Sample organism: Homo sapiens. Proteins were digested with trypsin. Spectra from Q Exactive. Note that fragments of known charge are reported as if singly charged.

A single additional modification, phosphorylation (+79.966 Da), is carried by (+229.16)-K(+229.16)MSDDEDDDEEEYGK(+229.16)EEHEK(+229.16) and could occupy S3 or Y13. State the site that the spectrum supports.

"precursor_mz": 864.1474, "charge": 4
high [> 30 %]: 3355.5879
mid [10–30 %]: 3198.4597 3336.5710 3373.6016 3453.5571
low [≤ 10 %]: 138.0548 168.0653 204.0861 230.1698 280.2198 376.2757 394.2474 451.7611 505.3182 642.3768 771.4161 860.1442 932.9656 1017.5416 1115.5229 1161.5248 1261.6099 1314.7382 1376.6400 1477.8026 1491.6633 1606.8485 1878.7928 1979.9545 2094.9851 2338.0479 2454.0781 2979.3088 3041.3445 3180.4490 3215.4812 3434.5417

Site assignment: S3 ((+229.16)-K(+229.16)MS(+79.97)DDEDDDEEEYGK(+229.16)EEHEK(+229.16)). Fits S3, not Y13: y8+ at 1477.8026, y13+ at 2094.9851 and y16+ at 2454.0781.

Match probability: 0.99
What each peak is:
376.2757,y1+
505.3182,y2+
642.3768,y3+
771.4161,y4+
1314.7382,y7+
1477.8026,y8+
1606.8485,y9+
932.9656,y11++
1979.9545,y12+
2094.9851,y13+
2454.0781,y16+
1115.5229,b5+
1161.5248,y15-NH3++
394.2474,b3-H3PO4++
451.7611,b4-H3PO4++
1017.5416,b5-H3PO4+
1261.6099,b7-H3PO4+
1376.6400,b8-H3PO4+
1491.6633,b9-H3PO4+
1878.7928,b12-H3PO4+
3453.5571,p+
230.1698,whole tag